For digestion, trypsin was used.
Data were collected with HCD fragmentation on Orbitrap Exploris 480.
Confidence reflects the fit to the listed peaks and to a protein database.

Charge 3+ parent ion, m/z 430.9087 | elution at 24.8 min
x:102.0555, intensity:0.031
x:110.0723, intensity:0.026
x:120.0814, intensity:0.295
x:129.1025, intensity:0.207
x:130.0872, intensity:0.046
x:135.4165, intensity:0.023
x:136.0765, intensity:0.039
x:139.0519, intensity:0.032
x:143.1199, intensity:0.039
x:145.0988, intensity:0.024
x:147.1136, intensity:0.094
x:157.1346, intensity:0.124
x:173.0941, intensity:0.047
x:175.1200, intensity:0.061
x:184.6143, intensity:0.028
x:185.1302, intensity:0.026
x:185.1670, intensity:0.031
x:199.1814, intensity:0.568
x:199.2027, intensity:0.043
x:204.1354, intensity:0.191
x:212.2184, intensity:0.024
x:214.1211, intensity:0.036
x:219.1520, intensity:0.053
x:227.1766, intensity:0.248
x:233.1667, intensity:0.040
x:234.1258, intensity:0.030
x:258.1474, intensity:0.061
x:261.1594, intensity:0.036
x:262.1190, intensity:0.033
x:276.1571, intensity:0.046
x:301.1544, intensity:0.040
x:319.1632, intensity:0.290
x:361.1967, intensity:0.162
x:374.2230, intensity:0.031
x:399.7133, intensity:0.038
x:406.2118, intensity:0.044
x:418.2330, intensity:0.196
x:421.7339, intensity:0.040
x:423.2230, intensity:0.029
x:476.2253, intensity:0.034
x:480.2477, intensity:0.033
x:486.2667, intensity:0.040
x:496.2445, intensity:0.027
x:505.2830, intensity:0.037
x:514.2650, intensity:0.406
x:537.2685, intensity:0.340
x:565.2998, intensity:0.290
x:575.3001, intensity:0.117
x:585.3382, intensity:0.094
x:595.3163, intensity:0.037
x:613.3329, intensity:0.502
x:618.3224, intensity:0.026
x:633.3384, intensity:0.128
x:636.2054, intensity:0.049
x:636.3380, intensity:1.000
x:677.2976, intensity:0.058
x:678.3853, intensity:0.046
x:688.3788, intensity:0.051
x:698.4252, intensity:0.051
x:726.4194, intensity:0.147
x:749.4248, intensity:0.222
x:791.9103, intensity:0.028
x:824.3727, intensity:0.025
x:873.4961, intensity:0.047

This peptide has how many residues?
The peptide has 11 residues.

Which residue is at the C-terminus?
Lysine (K)

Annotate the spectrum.
147.1136 y1; 204.1354 y2; 319.1632 y3; 418.2330 y4; 565.2998 y5; 678.3853 y6; 514.2650 b4; 613.3329 b5; 726.4194 b6; 873.4961 b7; 129.1025 y1-18; 130.0872 y1-17; 301.1544 y3-18; 102.0555 a1; 486.2667 a4; 585.3382 a5; 698.4252 a6; 120.0814 imm(F)

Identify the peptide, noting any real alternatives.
{"ERVEVIFVN(+0.98)GK": 0.99}